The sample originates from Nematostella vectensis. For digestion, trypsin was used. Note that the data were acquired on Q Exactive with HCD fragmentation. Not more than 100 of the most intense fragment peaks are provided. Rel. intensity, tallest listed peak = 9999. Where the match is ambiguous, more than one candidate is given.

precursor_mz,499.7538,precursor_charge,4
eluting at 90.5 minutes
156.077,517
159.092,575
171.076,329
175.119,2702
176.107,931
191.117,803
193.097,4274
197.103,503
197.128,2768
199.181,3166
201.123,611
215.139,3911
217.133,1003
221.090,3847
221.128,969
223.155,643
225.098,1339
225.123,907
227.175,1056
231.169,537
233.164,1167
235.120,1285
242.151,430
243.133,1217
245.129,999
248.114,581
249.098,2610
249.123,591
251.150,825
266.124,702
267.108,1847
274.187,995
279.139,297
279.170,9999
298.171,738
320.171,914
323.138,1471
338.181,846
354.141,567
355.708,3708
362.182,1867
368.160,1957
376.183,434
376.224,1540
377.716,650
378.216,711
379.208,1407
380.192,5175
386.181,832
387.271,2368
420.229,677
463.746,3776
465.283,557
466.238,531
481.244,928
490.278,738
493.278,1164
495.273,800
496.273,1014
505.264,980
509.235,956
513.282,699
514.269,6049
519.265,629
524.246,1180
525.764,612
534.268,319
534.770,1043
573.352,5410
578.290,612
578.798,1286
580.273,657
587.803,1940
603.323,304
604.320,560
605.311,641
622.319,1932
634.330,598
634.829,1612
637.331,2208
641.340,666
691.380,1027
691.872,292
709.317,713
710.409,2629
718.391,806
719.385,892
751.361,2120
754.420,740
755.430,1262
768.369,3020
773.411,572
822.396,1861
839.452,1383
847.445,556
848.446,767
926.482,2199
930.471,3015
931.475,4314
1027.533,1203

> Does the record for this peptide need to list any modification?
The answer is no.

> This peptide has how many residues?
Residue count: 16.

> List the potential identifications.
LEHIEEAFTSEHWLVR (secure, 99%)

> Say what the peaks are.
imm W 159.092
y1 175.119
a2 215.139
b2-H2O 225.123
b2 243.133
y2 274.187
internal-SEH 354.141
y5++ 355.708
b3-H2O 362.182
b6++ 376.183
b3 380.192
y3 387.271
y6++ 420.229
y7++ 463.746
a4 465.283
b4 493.278
y8-H2O++ 505.264
internal-EHIE 509.235
y8++ 514.269
y4 573.352
y9-H2O++ 578.798
y9++ 587.803
b5 622.319
y5 710.409
b6 751.361
b7 822.396
y6 839.452
y7 926.482
y8 1027.533

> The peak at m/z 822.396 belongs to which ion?
The m/z 822.396 peak is b7, meaning the first 7 residues (LEHIEEA), charge 1+.

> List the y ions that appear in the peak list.
y1, y2, y3, y4, y5, y6, y7, y8 and y9.

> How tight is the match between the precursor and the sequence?
The deviation from the calculated m/z of 499.7535 is +0.5 ppm.

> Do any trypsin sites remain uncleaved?
Zero missed sites.